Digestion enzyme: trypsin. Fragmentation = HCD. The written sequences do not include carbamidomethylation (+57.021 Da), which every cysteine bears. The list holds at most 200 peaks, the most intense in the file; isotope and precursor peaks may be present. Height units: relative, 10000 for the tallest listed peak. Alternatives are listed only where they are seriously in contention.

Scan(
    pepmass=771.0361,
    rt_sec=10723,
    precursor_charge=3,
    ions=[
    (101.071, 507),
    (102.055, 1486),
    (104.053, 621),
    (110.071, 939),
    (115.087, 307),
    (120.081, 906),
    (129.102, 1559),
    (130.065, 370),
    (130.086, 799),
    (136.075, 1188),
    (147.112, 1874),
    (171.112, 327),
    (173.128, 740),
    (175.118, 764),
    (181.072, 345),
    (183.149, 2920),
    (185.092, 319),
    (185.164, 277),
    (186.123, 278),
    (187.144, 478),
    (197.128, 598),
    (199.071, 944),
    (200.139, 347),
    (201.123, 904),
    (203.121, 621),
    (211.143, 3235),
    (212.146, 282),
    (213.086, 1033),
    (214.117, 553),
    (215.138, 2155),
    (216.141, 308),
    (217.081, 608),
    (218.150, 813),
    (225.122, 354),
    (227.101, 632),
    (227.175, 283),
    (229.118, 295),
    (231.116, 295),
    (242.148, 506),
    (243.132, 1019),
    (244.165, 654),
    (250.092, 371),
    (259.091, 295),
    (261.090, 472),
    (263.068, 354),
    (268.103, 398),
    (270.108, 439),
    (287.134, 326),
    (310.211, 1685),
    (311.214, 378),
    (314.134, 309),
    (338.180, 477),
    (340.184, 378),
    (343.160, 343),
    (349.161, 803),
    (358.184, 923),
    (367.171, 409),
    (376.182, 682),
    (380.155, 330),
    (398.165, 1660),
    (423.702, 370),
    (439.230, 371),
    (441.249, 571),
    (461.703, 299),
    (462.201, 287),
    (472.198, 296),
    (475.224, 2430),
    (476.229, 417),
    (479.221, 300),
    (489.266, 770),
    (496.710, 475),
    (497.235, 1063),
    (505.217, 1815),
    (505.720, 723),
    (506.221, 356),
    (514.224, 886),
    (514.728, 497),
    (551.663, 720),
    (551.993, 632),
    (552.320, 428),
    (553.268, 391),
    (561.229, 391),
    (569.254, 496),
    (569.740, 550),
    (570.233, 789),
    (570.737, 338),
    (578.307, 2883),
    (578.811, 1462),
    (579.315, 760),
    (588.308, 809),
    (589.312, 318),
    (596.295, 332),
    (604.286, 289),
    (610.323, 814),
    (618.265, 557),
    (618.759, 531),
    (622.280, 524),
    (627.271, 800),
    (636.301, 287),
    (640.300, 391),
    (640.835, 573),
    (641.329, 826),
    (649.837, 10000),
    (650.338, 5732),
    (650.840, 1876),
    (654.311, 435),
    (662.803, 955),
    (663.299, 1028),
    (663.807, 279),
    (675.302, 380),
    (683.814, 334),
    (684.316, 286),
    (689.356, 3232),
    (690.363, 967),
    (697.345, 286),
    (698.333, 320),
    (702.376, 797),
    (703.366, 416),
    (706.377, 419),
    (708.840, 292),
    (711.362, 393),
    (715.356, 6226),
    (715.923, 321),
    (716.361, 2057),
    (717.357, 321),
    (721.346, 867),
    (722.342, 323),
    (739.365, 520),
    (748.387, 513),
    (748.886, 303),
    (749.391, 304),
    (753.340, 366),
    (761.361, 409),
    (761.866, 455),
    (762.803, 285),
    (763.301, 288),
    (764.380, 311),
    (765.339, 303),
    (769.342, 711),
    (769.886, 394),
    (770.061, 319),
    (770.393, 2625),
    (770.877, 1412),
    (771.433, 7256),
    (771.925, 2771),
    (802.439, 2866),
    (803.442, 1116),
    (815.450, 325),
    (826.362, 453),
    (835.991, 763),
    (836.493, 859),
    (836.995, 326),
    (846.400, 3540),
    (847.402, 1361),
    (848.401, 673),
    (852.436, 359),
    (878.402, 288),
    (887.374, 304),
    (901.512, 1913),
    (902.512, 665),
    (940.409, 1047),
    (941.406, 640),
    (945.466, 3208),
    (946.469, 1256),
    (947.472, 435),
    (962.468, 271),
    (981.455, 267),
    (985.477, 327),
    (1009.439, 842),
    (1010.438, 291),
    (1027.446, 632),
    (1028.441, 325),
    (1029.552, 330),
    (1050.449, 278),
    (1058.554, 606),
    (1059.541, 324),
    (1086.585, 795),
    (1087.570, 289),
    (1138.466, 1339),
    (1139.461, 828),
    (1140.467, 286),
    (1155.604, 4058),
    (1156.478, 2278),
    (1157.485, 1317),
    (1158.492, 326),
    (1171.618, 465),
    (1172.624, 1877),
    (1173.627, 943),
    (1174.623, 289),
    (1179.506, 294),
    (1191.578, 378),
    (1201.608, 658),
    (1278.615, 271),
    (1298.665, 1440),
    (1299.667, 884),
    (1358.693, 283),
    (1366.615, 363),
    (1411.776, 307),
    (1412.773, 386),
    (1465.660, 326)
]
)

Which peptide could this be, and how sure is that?
SLHTNTN[Deamidated]GNSEPLVMPEINDK [confident, 98%]

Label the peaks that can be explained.
immonium E 102.055
immonium M 104.053
immonium H 110.071
y(1)-H2O 129.102
y(1)-NH3 130.086
y(1) 147.112
a(2) 173.128
b(2) 201.123
internal-PLV 310.211
internal-PLV iso1 311.214
internal-SEP 314.134
b(3) 338.180
internal-EPL 340.184
internal-IND 343.160
y(6)++ 358.184
y(3) 376.182
y(7)++ 423.702
b(4) 439.230
internal-PLVM 441.249
b(9)-H2O++ 461.703
b(9)-H2O++ iso1 462.201
y(4) 489.266
b(10)-H2O++ 505.217
b(10)-H2O++ iso1 505.720
b(10)-H2O++ iso2 506.221
b(10)++ 514.224
b(10)++ iso1 514.728
b(5) 553.268
internal-PEIND 569.254
b(11)-H2O++ 569.740
b(11)-NH3++ 570.233
b(11)-NH3++ iso1 570.737
y(10)++ 578.307
y(10)++ iso1 578.811
y(10)++ iso2 579.315
b(12)-H2O++ 618.265
b(12)-NH3++ 618.759
b(12)++ 627.271
b(6)-H2O 636.301
b(6) 654.311
b(13)-NH3++ 675.302
b(13)++ 683.814
b(13)++ iso1 684.316
y(6)-H2O 697.345
y(6)-NH3 698.333
y(6) 715.356
y(6) iso1 716.361
b(7) 769.342
b(8) 826.362
y(7) 846.400
y(7) iso1 847.402
y(7) iso2 848.401
b(9) 940.409
b(9) iso1 941.406
y(8) 945.466
y(8) iso1 946.469
y(8) iso2 947.472
b(10)-H2O 1009.439
b(10)-H2O iso1 1010.438
b(10) 1027.446
b(10) iso1 1028.441
y(9) 1058.554
b(11)-H2O 1138.466
b(11)-H2O iso1 1139.461
b(11)-H2O iso2 1140.467
y(10) 1155.604
b(11) 1156.478
b(11) iso1 1157.485
b(11) iso2 1158.492
b(13) 1366.615

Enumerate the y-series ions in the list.
y1, y3, y4, y6, y7, y8, y9 and y10.

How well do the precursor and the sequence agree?
The error is +2.9 ppm, given a calculated m/z of 771.0339.

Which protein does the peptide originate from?
Beta/gamma crystallin domain-containing protein 1 (CRYBG1, Q9Y4K1), residues 1202 to 1222.